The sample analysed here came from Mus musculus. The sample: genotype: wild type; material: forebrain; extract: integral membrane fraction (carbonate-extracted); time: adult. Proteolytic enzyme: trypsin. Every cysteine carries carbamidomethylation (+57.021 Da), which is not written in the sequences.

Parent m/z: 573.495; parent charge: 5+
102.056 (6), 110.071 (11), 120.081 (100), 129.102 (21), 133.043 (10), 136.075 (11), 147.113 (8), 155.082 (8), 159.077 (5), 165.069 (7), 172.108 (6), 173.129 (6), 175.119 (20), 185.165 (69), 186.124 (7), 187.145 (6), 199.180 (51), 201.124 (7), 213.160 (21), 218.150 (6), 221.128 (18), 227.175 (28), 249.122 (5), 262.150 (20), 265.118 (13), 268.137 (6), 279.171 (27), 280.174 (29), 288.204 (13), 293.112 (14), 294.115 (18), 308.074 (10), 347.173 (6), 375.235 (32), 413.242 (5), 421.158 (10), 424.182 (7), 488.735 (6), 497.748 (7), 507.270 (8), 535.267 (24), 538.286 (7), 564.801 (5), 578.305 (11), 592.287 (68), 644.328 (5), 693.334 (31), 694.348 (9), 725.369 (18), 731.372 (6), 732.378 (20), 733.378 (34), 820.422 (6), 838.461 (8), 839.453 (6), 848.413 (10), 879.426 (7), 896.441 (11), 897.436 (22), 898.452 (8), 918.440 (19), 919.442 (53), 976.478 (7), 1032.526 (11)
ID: VIETGKIDQEIHKYNTPGFTGCLSR
Posterior probability: 90%
Competing matches: none in contention
Modified residues: only the fixed ones; Calculated mass: 2862.4334 Da; Matched intensity: 52%; Backbone bonds with an ion: 9 of 24; Neutral mass: 2862.439 Da; Stretches of unproven order: V1-I2, E3-T16, G18-F19
Fragment assignments: 120.081 [imm. F]; 185.165 [a2+]; 592.287 [y5+]; 375.235 [y3+]; 693.334 [y6+]; 535.267 [y4+]; 897.436 [y8+]; 213.160 [b2+]; 262.150 [y2+]; 175.119 [y1+]; 221.128 [int(FT-CO)]; 136.075 [imm. Y]; 110.071 [imm. H]; 133.043 [imm. C(cam)]; 838.461 [b8-H2O+]; 155.082 [int(PG)]; 201.124 [int(LS)]; 879.426 [y8-H2O+]; 497.748 [y9++]; 976.478 [y9-H2O+]; 186.124 [int(GK)]; 268.137 [y4++]; 347.173 [y6++]; 102.056 [imm. E]; 839.453 [b8-NH3+]; 488.735 [y9-H2O++]; 173.129 [int(LS-CO)]; 249.122 [int(FT)]; 159.077 [int(TG)]